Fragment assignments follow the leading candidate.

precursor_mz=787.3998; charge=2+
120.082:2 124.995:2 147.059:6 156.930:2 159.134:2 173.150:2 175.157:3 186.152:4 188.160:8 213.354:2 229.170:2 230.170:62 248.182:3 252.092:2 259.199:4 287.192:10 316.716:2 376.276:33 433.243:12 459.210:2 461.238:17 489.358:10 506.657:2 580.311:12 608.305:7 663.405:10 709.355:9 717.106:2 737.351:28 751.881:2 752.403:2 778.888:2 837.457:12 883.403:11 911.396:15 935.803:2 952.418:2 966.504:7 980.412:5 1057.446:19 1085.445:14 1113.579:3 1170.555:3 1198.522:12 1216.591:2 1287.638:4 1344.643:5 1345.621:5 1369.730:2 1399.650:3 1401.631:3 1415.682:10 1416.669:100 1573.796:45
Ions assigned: 376.28: y1 +K(tmt); 489.36: y2 +I; 663.41: y3 +C(pam); 837.46: y4 +C(pam); 966.50: y5 +E; 1113.58: y6 +F; 287.19: b1 +(tmt)-G; 461.24: b2 +C(pam); 608.31: b3 +F; 737.35: b4 +E; 911.40: b5 +C(pam); 1085.45: b6 +C(pam); 1198.52: b7 +I; 259.20: a1; 433.24: a2; 580.31: a3; 709.36: a4; 883.40: a5; 1057.45: a6; 778.89: prec-NH3++; 1573.80: prec; 120.08: immonium F; 230.17: tag ion
Shortlist: {"(tmt)-GC(pam)FEC(pam)C(pam)IK(tmt)": "99%"}
Modifications: a TMT 6/10/11-plex tag on the N-terminus, propionamide on C2, propionamide on C5, propionamide on C6 and a TMT 6/10/11-plex tag on K8; Chemical formula: C62[13C]8H114N14[15N]2O18S3; Stretches of unproven order: none

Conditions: Source organism: Mus musculus. The sample: material: brain myelin; mixed conditions: wild type and FA2H knockout at 6, 13 and 17 months. Proteins were subjected to digestion with trypsin. These spectra were measured on LTQ Orbitrap Velos. Fragment m/z values are singly charged equivalents where a charge could be assigned, and as recorded otherwise.